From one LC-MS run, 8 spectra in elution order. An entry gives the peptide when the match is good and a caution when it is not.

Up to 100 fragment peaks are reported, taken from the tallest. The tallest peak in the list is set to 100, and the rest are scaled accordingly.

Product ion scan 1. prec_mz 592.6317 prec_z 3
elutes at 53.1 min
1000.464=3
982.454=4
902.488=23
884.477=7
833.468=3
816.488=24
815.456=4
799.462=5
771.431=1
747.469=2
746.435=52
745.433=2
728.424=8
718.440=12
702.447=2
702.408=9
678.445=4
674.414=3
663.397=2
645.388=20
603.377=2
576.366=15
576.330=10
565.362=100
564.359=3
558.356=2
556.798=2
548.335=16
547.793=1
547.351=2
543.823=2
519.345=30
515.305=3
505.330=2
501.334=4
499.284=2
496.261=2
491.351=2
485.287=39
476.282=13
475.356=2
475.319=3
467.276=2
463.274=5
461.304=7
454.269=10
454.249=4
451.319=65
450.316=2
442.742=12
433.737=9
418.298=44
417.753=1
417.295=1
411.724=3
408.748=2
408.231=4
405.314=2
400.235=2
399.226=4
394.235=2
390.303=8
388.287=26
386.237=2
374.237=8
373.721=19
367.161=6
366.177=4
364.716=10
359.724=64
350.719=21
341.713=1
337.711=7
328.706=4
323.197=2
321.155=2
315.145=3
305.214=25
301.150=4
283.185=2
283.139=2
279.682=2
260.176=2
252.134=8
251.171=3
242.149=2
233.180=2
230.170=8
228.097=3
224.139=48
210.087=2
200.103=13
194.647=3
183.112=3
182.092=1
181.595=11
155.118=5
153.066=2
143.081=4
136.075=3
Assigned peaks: y1 +K(+304.21) = 451.319; y2 +N = 565.362; y2^2+ = 283.185; y3 +L = 678.445; b1 +(+304.21)-L = 418.298; b2 +T = 519.345; b3 +G = 576.366; y2-H2O = 547.351; y2-NH3 = 548.335; y4-H3PO4 = 747.469; y4-H3PO4^2+ = 374.237; y5-H3PO4^2+ = 417.753; b2-H2O = 501.334; b3-H2O = 558.356; b4-H3PO4 = 645.388; b5-H3PO4 = 746.435; b6-H3PO4 = 833.468; b7-H3PO4 = 1000.464; a1 = 390.303; a2 = 491.351; whole tag = 305.214
Assignment: (+304.21)-LTGS(+79.97)TSS(+79.97)LNK(+304.21) (55%); alternatively (+304.21)-LTGST(+79.97)SS(+79.97)LNK(+304.21) (40%)
The peaks do not settle the modification site.
Measured neutral mass: 1774.873 Da

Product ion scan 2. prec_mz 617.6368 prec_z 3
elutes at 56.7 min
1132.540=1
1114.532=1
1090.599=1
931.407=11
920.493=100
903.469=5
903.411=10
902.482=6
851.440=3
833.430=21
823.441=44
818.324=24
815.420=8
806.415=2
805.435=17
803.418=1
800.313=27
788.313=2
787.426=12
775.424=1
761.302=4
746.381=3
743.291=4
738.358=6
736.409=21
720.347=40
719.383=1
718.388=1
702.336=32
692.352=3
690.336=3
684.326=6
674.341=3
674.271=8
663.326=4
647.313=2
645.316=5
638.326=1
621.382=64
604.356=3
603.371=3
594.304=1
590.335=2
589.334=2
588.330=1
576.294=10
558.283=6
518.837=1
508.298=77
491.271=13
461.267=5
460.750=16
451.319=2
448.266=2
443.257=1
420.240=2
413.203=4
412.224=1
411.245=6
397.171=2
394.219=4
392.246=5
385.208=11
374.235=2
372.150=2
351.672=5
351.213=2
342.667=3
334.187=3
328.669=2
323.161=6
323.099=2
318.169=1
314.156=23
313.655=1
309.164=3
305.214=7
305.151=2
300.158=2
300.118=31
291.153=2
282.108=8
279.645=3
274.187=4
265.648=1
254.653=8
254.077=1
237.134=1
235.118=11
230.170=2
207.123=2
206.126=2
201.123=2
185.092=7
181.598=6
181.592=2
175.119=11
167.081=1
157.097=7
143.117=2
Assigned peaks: y1 +R = 175.119; y2 +V = 274.187; y3 +H = 411.245; y3^2+ = 206.126; y4 +P = 508.298; y4^2+ = 254.653; y5 +I = 621.382; y6 +D = 736.409; y7 +S = 823.441; y7^2+ = 412.224; y8 +P = 920.493; y8^2+ = 460.750; y10 +GL = 1090.599; b1 +(+304.21)-S = 392.246; b3 +S(+79.97)D = 674.271; b4 +S = 761.302; b5 +G = 818.324; b6 +L = 931.407; y3-NH3 = 394.219; y4-NH3 = 491.271; y5-NH3 = 604.356; y6-NH3 = 719.383; y7-H2O = 805.435; y7-NH3 = 806.415; y8-H2O = 902.482; y8-NH3 = 903.469; b2-H3PO4 = 461.267; b3-H3PO4 = 576.294; b4-H3PO4 = 663.326; b4-H2O = 743.291; b5-H3PO4 = 720.347; b5-H2O = 800.313; b6-H3PO4 = 833.430; b9-H3PO4 = 1132.540; a6 = 903.411; int(PS-CO) = 157.097; int(PS-H2O) = 167.081; int(PS) = 185.092; int(PH-CO) = 207.123; int(PH) = 235.118; int(HV) = 237.134; int(PSD-H2O) = 282.108; int(PSD) = 300.118; int(PHV) = 334.187; int(LPSD) = 413.203; int(PSDIPH) = 647.313; whole tag = 305.214
Assignment: (+304.21)-SS(+79.97)DSGLPSDIPHVR (85%); alternatively (+304.21)-S(+79.97)SDSGLPSDIPHVR (10%)
The peaks do not settle the modification site.
Modifications: a TMTpro tag on the N-terminus and phosphorylation on S2; Elemental formula: C69[13C]7H125N20[15N]2O29P; Mass error: -0.6 ppm; Measured neutral mass: 1849.889 Da

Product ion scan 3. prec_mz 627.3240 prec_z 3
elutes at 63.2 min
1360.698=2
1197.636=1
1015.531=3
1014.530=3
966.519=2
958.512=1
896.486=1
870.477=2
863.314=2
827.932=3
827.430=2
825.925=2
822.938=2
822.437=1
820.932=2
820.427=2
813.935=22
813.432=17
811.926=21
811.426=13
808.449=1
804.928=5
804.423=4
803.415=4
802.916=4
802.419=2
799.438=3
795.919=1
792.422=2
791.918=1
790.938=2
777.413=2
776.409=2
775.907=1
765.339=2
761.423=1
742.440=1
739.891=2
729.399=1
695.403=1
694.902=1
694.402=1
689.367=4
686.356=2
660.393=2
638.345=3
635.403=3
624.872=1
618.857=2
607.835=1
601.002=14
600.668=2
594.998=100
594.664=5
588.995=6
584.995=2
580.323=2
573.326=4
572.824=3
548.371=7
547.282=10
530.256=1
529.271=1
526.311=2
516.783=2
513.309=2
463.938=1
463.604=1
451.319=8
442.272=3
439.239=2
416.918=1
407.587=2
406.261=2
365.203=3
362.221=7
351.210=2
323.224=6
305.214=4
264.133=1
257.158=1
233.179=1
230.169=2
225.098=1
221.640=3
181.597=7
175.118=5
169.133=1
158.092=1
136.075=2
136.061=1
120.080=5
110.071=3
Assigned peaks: y1 +R = 175.118; y5 = 547.282; y11^2+ = 572.824; b1 +(+304.21)-T = 406.261; y1-NH3 = 158.092; y5-H2O = 529.271; y5-NH3 = 530.256; y6-NH3 = 686.356; y7-NH3 = 799.438; y8-NH3 = 870.477; y10-NH3 = 1014.530; b3-H3PO4 = 638.345; b5-H3PO4 = 808.449; b7-H3PO4 = 966.519; prec-H3PO4^3+ = 594.664; imm. Y = 136.075; whole tag = 305.214; y10-NH3 isotope = 1015.531
Assignment: (+304.21)-TYS(+79.97)LGSALRPSTSR (85%)
Modifications: a TMTpro tag on the N-terminus and phosphorylation on S3; Elemental formula: C71[13C]7H132N21[15N]2O28P; Mass error: -1.3 ppm; Measured neutral mass: 1878.950 Da

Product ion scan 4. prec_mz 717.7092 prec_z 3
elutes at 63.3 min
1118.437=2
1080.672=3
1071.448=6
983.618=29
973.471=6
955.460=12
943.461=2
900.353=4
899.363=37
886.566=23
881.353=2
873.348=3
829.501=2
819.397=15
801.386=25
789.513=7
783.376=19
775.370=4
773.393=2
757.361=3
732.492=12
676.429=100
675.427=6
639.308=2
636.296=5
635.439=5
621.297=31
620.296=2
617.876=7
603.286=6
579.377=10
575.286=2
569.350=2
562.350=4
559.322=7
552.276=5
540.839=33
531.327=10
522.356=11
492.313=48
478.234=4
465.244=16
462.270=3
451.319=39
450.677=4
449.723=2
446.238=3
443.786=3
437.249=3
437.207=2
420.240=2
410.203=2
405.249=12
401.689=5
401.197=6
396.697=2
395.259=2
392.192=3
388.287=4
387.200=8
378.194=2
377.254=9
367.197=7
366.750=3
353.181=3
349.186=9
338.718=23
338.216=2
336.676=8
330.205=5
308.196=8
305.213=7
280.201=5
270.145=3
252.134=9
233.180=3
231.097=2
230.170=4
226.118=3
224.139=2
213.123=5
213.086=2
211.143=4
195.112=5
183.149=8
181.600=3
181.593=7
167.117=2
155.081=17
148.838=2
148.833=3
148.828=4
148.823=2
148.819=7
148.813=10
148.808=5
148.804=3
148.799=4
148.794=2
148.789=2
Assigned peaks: y1 +K(+304.21) = 451.319; y2 +Q = 579.377; y3 +P = 676.429; y3^2+ = 338.718; y4 +L = 789.513; y4^2+ = 395.259; y5 +P = 886.566; y5^2+ = 443.786; y6 +P = 983.618; y6^2+ = 492.313; y7 +P = 1080.672; y7^2+ = 540.839; y8^2+ +G = 569.350; y9^2+ +P = 617.876; b1 +(+304.21)-C(+57.02) = 465.244; b2 +S = 552.276; b7 = 1071.448; y2-NH3 = 562.350; y3-NH3^2+ = 330.205; b3-H3PO4 = 621.297; b5-H3PO4 = 819.397; b5-H2O = 899.363; b7-H3PO4 = 973.471; a1 = 437.249; int(PG) = 155.081; int(PP-CO) = 167.117; int(PL-CO) = 183.149; int(PP) = 195.112; int(PL) = 211.143; int(PQ) = 226.118; int(PGP) = 252.134; int(PPL) = 308.196; int(PGPP) = 349.186; int(PTPG) = 353.181; int(PPPL) = 405.249; int(PGPPP) = 446.238; int(PGPPPL) = 559.322; whole tag = 305.213
Assignment: (+304.21)-C(+57.02)SS(+79.97)PTPGPPPLPQK(+304.21) (80%); alternatively (+304.21)-C(+57.02)SSPT(+79.97)PGPPPLPQK(+304.21) (20%)
The peaks do not settle the modification site.
Measured neutral mass: 2150.106 Da

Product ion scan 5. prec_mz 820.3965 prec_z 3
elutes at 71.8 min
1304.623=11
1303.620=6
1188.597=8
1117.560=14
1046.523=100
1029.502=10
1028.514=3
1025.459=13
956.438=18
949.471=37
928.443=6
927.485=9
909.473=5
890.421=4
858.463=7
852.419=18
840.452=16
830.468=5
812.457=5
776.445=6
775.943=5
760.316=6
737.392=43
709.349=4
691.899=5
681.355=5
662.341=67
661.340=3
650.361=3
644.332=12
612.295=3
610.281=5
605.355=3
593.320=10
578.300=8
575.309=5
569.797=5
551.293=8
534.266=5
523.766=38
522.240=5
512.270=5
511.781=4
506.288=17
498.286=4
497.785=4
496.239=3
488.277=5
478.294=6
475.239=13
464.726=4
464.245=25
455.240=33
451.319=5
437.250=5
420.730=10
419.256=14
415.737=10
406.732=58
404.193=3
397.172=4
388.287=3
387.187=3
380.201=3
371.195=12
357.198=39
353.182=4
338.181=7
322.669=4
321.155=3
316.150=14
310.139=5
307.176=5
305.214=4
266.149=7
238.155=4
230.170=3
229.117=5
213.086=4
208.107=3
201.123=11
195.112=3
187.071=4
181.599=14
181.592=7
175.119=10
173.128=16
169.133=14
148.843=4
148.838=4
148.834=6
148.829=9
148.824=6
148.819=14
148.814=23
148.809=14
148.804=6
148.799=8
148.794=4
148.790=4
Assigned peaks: y1 +R = 175.119; y2 +Y = 338.181; y3 +V = 437.250; y4 +N = 551.293; y5 +V = 650.361; y6 +S = 737.392; y7 +D = 852.419; y8 +P = 949.471; y8^2+ = 475.239; y9 +P = 1046.523; y9^2+ = 523.766; y10 +A = 1117.560; y11 +A = 1188.597; y12 +D = 1303.620; b1 +(+304.21)-N = 419.256; b2 +S = 506.288; b3 +S = 593.320; b4 +S(+79.97) = 760.316; b6 +PV = 956.438; y2-NH3 = 321.155; y4-NH3 = 534.266; y9-H2O = 1028.514; y9-NH3 = 1029.502; b2-H2O = 488.277; b3-H2O = 575.309; b4-H3PO4 = 662.341; b6-H3PO4 = 858.463; b7-H2O = 1025.459; a2 = 478.294; a6 = 928.443; int(SL-CO) = 173.128; int(DA) = 187.071; int(PP) = 195.112; int(SL) = 201.123; int(PD) = 213.086; int(LD) = 229.117; int(APP) = 266.149; int(PPD) = 310.139; int(SLD) = 316.150; int(SLDA) = 387.187; int(PPDS) = 397.172; int(PPDSV) = 496.239; int(PVSLD) = 512.270; int(PPDSVN) = 610.281; int(PDSVNV) = 612.295; whole tag = 305.214
Assignment: (+304.21)-NSSS(+79.97)PVSLDAAPPDSVNVYR (98%)
Modifications: a TMTpro tag on the N-terminus and phosphorylation on S4; Elemental formula: C96[13C]7H165N26[15N]2O39P; Mass error: -1.0 ppm; Measured neutral mass: 2458.168 Da

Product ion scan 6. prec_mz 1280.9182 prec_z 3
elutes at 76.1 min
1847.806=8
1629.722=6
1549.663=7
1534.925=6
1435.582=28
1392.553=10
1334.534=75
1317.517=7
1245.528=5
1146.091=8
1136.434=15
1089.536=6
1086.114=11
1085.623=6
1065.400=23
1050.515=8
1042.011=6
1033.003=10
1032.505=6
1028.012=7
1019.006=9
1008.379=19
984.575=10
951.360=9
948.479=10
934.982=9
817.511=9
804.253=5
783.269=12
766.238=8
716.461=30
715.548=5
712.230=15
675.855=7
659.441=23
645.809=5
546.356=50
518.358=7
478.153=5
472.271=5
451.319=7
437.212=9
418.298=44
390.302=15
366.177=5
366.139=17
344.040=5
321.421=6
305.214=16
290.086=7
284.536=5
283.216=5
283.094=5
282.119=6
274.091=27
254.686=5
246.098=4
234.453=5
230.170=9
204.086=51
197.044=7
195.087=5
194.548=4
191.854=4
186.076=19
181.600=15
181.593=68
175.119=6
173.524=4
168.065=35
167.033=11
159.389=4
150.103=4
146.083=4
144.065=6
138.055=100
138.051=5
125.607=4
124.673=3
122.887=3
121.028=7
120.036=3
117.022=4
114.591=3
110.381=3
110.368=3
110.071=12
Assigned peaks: y1 +R = 175.119; y5 = 712.230; y6 +A = 783.269; y8 +PA = 951.360; y9 +G = 1008.379; y10 +G = 1065.400; y11 +A = 1136.434; y13 +PT = 1334.534; y14 +T = 1435.582; y18 = 1847.806; b1 +(+304.21)-L = 418.298; b2 +Q = 546.356; b3 +L = 659.441; b4 +G = 716.461; b5 +T = 817.511; y3-NH3 = 478.153; y6-NH3 = 766.238; y13-NH3 = 1317.517; b16-H3PO4^2+ = 948.479; a1 = 390.302; a2 = 518.358; int(GSH) = 282.119; int(HGEL) = 437.212; imm. H = 110.071; whole tag = 305.214
Assignment: (+304.21)-LQLGTS(+79.97)QEGQGQTGSHGELLTPTAGGPAAGC(+57.02)C(+57.02)C(+57.02)R (70%); alternatively (+304.21)-LQLGTSQEGQGQTGS(+79.97)HGELLTPTAGGPAAGC(+57.02)C(+57.02)C(+57.02)R (10%)
The peaks do not settle the modification site.
Measured neutral mass: 3839.733 Da

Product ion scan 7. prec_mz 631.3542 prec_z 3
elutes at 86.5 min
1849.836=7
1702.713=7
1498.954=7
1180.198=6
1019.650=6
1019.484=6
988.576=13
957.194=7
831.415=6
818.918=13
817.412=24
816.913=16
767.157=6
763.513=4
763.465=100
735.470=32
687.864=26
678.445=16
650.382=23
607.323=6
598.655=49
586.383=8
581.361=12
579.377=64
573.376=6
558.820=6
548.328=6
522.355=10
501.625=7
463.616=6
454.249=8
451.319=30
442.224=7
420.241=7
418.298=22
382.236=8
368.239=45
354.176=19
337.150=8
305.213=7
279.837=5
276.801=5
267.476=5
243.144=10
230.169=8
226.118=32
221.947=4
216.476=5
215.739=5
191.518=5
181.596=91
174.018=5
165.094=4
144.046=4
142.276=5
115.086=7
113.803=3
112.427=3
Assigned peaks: y1 +K(+304.21) = 451.319; y2 +A = 522.355; y3 +G = 579.377; y4 +V = 678.445; y8^3+ = 382.236; b1 +(+304.21)-L = 418.298; b2 +Y = 581.361; b3-H3PO4 = 650.382; b4-H3PO4 = 763.465; b6-H3PO4 = 988.576; int(PQQ) = 354.176; whole tag = 305.213
Assignment: (+304.21)-LYS(+79.97)LPQQVGAK(+304.21) (99%)
Modifications: a TMTpro tag on the N-terminus, phosphorylation on S3 and a TMTpro tag on K11; Elemental formula: C71[13C]14H141N16[15N]4O25P; Mass error: -3.0 ppm; Measured neutral mass: 1891.041 Da

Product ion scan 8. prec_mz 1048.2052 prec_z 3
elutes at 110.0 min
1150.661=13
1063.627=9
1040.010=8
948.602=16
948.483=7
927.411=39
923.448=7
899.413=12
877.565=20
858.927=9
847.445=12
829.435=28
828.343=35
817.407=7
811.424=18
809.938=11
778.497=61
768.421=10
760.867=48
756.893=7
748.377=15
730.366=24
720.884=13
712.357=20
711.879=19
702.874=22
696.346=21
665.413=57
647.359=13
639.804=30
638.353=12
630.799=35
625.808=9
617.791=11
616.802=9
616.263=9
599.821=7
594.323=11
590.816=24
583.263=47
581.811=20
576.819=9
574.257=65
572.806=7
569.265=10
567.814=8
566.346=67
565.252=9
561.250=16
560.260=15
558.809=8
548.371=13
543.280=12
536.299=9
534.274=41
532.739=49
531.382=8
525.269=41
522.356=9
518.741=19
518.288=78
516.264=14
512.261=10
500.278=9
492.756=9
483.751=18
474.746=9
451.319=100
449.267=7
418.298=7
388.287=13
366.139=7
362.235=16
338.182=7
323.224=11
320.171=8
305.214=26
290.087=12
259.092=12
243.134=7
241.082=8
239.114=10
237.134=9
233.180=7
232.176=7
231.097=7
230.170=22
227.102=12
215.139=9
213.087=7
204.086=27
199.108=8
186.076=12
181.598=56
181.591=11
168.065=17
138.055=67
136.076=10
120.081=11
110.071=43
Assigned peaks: y1 +K(+304.21) = 451.319; y2 +D = 566.346; y3 +V = 665.413; y4 +L = 778.497; y5 +V = 877.565; y6 +A = 948.602; y7 +D = 1063.627; y8 +S = 1150.661; b1 +(+304.21)-G = 362.235; b2 +S = 449.267; b3 +S(+79.97) = 616.263; b5 +PD = 828.343; b6 +V = 927.411; b7^2+ +H = 532.739; b8^2+ +T = 583.263; b9^2+ +L = 639.804; b10^2+ +L = 696.346; b11^2+ +E = 760.867; b12^2+ +I = 817.407; b3-H3PO4 = 518.288; b5-H3PO4 = 730.366; b6-H3PO4 = 829.435; b7-H3PO4^2+ = 483.751; b8-H3PO4^2+ = 534.274; b8-H2O^2+ = 574.257; b9-H3PO4^2+ = 590.816; b9-H2O^2+ = 630.799; b10-H3PO4^2+ = 647.359; b11-H3PO4^2+ = 711.879; b12-H3PO4^2+ = 768.421; b13-H2O^2+ = 858.927; b14-H2O^2+ = 923.448; a6 = 899.413; int(PD) = 213.087; int(TL) = 215.139; int(TE) = 231.097; int(VH) = 237.134; int(HT) = 239.114; int(EE-H2O) = 241.082; int(LE) = 243.134; int(EE) = 259.092; int(VHT-H2O) = 320.171; int(VHT) = 338.182; imm. H = 110.071; whole tag = 305.214
Assignment: (+304.21)-GSS(+79.97)PDVHTLLEITEESDAVLVDK(+304.21) (98%)
Modifications: a TMTpro tag on the N-terminus, phosphorylation on S3 and a TMTpro tag on K23; Elemental formula: C121[13C]14H223N28[15N]4O50P; Mass error: -1.3 ppm; Measured neutral mass: 3141.594 Da

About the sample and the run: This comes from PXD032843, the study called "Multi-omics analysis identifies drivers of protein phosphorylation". The sample analysed here came from Mus musculus. Sample details: strain: Collaborative Cross strains (mixed in multiplex); material: heart; treatment: fasted 6 hours; extract: Fe-NTA phosphopeptide enrichment; multiplexed samples: male and female mice of 58 Collaborative Cross strains plus pooled reference. The protein sample was treated with trypsin for digestion. Fragmentation mode: HCD.